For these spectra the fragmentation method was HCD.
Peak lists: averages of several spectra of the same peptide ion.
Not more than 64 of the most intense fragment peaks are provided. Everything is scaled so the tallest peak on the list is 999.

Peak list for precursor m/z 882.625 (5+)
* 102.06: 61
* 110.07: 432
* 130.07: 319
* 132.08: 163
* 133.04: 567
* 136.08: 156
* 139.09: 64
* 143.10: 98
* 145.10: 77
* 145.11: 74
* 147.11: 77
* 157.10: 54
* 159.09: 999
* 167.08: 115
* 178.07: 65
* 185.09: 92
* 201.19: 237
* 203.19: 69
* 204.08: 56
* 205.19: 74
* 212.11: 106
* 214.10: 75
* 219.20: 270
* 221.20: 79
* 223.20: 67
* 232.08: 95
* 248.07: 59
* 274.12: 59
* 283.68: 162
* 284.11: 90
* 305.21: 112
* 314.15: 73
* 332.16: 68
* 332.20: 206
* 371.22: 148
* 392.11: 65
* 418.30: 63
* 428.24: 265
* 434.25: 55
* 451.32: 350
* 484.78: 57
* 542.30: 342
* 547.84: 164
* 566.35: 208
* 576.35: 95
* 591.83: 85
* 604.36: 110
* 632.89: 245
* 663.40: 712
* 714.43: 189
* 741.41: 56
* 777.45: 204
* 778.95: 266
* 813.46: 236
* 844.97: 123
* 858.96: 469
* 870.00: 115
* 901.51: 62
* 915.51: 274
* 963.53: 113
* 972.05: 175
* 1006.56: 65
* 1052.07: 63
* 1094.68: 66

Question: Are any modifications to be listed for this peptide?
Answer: Reportable modification: yes; an iTRAQ 8-plex tag on the N-terminus, an iTRAQ 8-plex tag on K2, carbamidomethylation on C9, carbamidomethylation on C12, carbamidomethylation on C14, carbamidomethylation on C15, carbamidomethylation on C19 and an iTRAQ 8-plex tag on K28.

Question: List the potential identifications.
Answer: (itraq8)-EK(itraq8)LDGLYEC(cam)ILC(cam)AC(cam)C(cam)STSC(cam)PSFWWNPDK(itraq8) [confident, 99%]

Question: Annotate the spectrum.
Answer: [(102.06, "imm(E)"), (133.04, "imm(C(cam))"), (136.08, "imm(Y)"), (157.10, "internal PS-CO"), (159.09, "imm(W)"), (167.08, "internal PS-H2O"), (185.09, "internal PS"), (204.08, "internal C(cam)A-CO"), (212.11, "internal NP"), (232.08, "internal C(cam)A"), (248.07, "internal C(cam)S"), (274.12, "internal C(cam)I"), (305.21, "intact tag"), (314.15, "internal PSF-H2O"), (332.16, "internal PSF"), (332.20, "y3++"), (392.11, "internal C(cam)AC(cam)"), (434.25, "b1"), (451.32, "y1"), (547.84, "b4++"), (566.35, "y2"), (576.35, "b5++"), (632.89, "b6++"), (663.40, "y3"), (714.43, "b7++"), (777.45, "y4"), (778.95, "b8++"), (858.96, "b9++"), (915.51, "b10++"), (963.53, "y5"), (972.05, "b11++"), (1052.07, "b12++"), (1094.68, "b4")]

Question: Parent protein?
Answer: Succinate dehydrogenase iron-sulfur subunit (sdhB, P07014), residues 141 to 168.

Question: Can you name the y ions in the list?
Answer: y1, y2, y3, y4 and y5.